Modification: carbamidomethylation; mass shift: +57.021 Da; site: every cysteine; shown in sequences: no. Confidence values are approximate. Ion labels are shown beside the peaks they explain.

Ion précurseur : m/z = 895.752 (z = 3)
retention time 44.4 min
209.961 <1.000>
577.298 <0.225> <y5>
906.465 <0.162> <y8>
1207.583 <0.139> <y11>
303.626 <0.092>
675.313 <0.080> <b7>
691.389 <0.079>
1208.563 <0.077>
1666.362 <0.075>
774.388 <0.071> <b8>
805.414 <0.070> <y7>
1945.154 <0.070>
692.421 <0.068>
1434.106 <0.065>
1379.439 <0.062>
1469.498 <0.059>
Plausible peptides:
- LCASGSVVEQCSTVDSVTDLPTTMK, probability 90%
Mods: only the fixed ones | Chemical formula: C109H185N29O43S3 | Matched intensity: 31% | Cleavages seen: 6 of 24 | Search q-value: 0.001 | Protein: Protein P80 (p80, Q7YXD4) | Species: Dictyostelium discoideum | Measured neutral mass: 2684.234 Da

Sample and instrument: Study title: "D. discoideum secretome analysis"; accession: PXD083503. The analysed material came from Dictyostelium discoideum. The sample: material: culture supernatant (secretome); treatment: starvation; time: 6 h; medium: phosphate buffer-sorbitol with 100 µM CaCl2. The enzyme used for digestion was trypsin. The mass spectrometer used for acquisition was Q Exactive.